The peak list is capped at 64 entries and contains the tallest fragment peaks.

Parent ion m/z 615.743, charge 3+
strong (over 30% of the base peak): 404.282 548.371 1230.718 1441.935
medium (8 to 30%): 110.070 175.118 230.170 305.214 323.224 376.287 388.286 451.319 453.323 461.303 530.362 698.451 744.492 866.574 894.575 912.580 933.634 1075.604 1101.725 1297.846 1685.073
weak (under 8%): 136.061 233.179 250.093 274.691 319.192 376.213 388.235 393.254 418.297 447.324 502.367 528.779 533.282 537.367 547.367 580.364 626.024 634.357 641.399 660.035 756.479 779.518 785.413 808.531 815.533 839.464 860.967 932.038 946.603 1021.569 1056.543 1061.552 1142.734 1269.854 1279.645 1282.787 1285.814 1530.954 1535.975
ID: (tmtpro)-VPK(tmtpro)PAPVPK(tmtpro) (99%)
PTMs: a TMTpro tag on the N-terminus, a TMTpro tag on K3 and a TMTpro tag on K9
Calculated monoisotopic mass: 1844.2069 Da
Explained intensity: 54%
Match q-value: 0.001
Species: Mus musculus
Observed mass: 1844.207 Da
Order not shown by the fragments: P2-K3, P6-V7
Interpreted peaks: 274.69 is y2^2 | 305.21 is cleaved tag | 376.29 is a1 | 404.28 is b1 | 451.32 is y1 | 530.36 is y2-18 | 548.37 is y2 | 698.45 is int(PK(tmtpro)PA) | 744.49 is y4 | 815.53 is y5 | 894.58 is int(PK(tmtpro)PAPV) | 912.58 is y6 | 933.63 is b3 | 1101.73 is b5 | 1269.85 is a7 | 1297.85 is b7 | 1441.94 is y8

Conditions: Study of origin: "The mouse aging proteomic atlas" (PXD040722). The analysed material came from Mus musculus. Proteolytic enzyme: trypsin. MS instrument: Orbitrap Fusion Lumos.